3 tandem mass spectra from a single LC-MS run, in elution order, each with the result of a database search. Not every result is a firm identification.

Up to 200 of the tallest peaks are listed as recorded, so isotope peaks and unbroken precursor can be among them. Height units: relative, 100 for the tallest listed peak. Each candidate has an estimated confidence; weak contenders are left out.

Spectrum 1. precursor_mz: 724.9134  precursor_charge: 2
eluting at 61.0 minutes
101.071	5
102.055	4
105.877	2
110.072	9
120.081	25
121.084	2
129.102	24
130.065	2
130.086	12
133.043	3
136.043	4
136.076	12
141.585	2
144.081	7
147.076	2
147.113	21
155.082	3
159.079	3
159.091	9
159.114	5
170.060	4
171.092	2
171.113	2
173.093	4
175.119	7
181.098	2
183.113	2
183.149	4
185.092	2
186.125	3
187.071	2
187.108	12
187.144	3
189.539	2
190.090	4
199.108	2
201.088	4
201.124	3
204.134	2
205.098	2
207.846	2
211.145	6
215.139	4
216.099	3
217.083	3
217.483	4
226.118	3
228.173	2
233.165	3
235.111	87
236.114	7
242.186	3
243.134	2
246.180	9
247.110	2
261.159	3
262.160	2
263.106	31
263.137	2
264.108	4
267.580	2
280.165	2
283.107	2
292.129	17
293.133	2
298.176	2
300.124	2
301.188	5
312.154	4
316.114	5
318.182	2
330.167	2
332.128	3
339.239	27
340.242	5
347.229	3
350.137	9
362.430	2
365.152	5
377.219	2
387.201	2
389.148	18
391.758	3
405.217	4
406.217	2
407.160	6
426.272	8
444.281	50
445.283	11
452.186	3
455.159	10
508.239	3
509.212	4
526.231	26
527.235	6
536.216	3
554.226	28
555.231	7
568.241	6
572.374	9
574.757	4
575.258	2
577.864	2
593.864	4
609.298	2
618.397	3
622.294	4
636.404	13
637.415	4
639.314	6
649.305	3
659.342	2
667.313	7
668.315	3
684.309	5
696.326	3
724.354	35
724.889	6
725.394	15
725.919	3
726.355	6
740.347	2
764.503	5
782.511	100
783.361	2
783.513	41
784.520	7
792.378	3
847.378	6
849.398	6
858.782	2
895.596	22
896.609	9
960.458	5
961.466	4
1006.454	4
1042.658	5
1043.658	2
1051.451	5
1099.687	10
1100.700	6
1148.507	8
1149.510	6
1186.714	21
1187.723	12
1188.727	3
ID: M(+31.99)VSGFIPLKPTVK
Conf.: probable, 90%
Calculated monoisotopic mass: 1447.8109 Da | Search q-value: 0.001 | Precursor neutral mass: 1447.812 Da | Order not shown by the fragments: M1-V2, P7-L8
Matched peaks: F immonium = 120.081, F immonium+i = 121.084, y1-H2O = 129.102, y1-NH3 = 130.086, a1 = 136.043, y1 = 147.113, internal VS-CO = 159.114, internal PT-CO = 171.113, internal PT-H2O = 181.098, internal TV-H2O = 183.113, internal IP-CO = 183.149, internal VS = 187.108, internal PT = 199.108, internal TV = 201.124, internal GF = 205.098, internal IP = 211.145, internal FI-CO = 233.165, a2 = 235.111, a2+i = 236.114, internal LK = 242.186, y2 = 246.180, internal FI = 261.159, b2 = 263.106, b2+i = 264.108, internal PTV-H2O = 280.165, internal SGF = 292.129, internal SGF+i = 293.133, internal PTV = 298.176, internal GFI = 318.182, b3-H2O = 332.128, internal PLK = 339.239, internal PLK+i = 340.242, y3 = 347.229, b3 = 350.137, b4-H2O = 389.148, y7²⁺ = 391.758, b4 = 407.160, y4-H2O = 426.272, y4 = 444.281, y4+i = 445.283, a5 = 526.231, a5+i = 527.235, b5-H2O = 536.216, b5 = 554.226, b5+i = 555.231, y5 = 572.374, y11²⁺ = 593.864, internal PLKPTV = 636.404, a6 = 639.314, b6-H2O = 649.305, b6 = 667.313, b6+i = 668.315, y7-H2O = 764.503, y7 = 782.511, y7+i = 783.513, y7+2i = 784.520, y8 = 895.596, y9 = 1042.658, y9+i = 1043.658, y10 = 1099.687, y11 = 1186.714, y11+i = 1187.723, y11+2i = 1188.727

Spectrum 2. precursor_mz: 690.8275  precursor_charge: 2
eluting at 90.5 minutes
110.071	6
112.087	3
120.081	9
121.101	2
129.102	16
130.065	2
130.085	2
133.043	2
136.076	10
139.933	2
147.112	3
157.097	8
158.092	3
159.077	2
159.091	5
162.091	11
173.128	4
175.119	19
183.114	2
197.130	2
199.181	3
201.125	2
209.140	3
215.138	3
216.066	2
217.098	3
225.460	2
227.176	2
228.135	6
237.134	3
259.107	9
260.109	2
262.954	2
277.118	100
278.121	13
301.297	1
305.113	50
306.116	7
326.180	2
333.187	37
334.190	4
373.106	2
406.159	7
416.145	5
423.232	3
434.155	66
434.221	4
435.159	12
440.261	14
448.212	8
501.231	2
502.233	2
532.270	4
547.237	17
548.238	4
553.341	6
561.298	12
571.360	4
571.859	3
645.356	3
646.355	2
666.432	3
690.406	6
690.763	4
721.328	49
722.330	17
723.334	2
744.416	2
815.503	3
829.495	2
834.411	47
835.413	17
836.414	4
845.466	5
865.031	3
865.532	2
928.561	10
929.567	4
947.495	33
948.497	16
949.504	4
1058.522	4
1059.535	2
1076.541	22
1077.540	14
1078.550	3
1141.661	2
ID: (+26.02)-DYELLC(+57.02)LDGTR
Conf.: favoured, 80%
Precursor neutral mass: 1379.640 Da
Matched peaks: R-NH3 immonium = 112.087, C(cam) immonium = 133.043, Y immonium = 136.076, y1-NH3 = 158.092, internal GT = 159.077, y1 = 175.119, internal LL-CO = 199.181, internal LL = 227.176, a2 = 277.118, a2+i = 278.121, b2 = 305.113, b2+i = 306.116, y3 = 333.187, y3+i = 334.190, a3 = 406.159, b3-H2O = 416.145, b3 = 434.155, b3+i = 435.159, y4 = 448.212, internal LC(+57.02)LD = 502.233, b4 = 547.237, b4+i = 548.238, y5 = 561.298, y6 = 721.328, y6+i = 722.330, y6+2i = 723.334, y7 = 834.411, y7+i = 835.413, y7+2i = 836.414, y8 = 947.495, y8+i = 948.497, y8+2i = 949.504, y9-H2O = 1058.522, y9-H2O+i = 1059.535, y9 = 1076.541, y9+i = 1077.540, y9+2i = 1078.550

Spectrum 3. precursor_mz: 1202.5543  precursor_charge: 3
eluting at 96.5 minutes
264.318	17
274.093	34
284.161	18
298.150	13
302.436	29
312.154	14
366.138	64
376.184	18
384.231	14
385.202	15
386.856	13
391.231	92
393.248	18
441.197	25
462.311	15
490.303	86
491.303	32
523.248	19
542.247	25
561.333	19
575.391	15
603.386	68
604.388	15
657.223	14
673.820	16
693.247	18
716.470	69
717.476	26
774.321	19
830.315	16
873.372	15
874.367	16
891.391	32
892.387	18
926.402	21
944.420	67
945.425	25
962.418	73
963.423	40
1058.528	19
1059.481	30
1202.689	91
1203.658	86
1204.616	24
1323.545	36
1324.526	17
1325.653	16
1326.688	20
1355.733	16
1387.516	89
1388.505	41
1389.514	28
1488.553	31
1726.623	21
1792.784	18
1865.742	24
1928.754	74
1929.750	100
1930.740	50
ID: C(+57.02)SGTEASVVAPPPVVLLPDVETPSEEDC(+57.02)M(+15.99)FGN(+0.98)GK
Conf.: probable, 85%
Calculated monoisotopic mass: 3604.6259 Da | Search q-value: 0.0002 | Precursor neutral mass: 3604.641 Da | Order not shown by the fragments: C1-S7, P12-L17, P18-E21, P23-D27, C28-M29, G31-K34
Matched peaks: internal PDV = 312.154, y4 = 376.184, internal PPPV = 391.231, internal PPVV = 393.248, internal PDVE = 441.197, internal PPPVV = 490.303, internal PPPVV+i = 491.303, y5 = 523.248, internal PDVET = 542.247, internal PPPVVL = 603.386, internal PPPVVL+i = 604.388, b7 = 693.247, b8-H2O = 774.321, y7 = 830.315, b9-H2O = 873.372, b9 = 891.391, b9+i = 892.387, b10-H2O = 944.420, b10-H2O+i = 945.425, b10 = 962.418, b10+i = 963.423, b11 = 1059.481, y12 = 1387.516, y13 = 1488.553, y17 = 1928.754, y17+i = 1929.750, y17+2i = 1930.740

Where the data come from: Taxonomy: Homo sapiens. Human fingertip amputations were treated with a silicone finger cap with a reservoir from which wound fluid was collected at regular intervals during regeneration. Wound fluid proteomes were profiled by gel-based LC-MS/MS to characterize four clinically defined regeneration phases (coagulation, hypergranulation, proliferation, epithelialization). Each wound fluid sample was separated on a gel and cut into several regions that were measured separately. Sample details: material: wound fluid; clinical group: fingertip amputation wound; treatment: silicone finger cap. Enzyme: trypsin. The mass spectrometer was Q Exactive HF.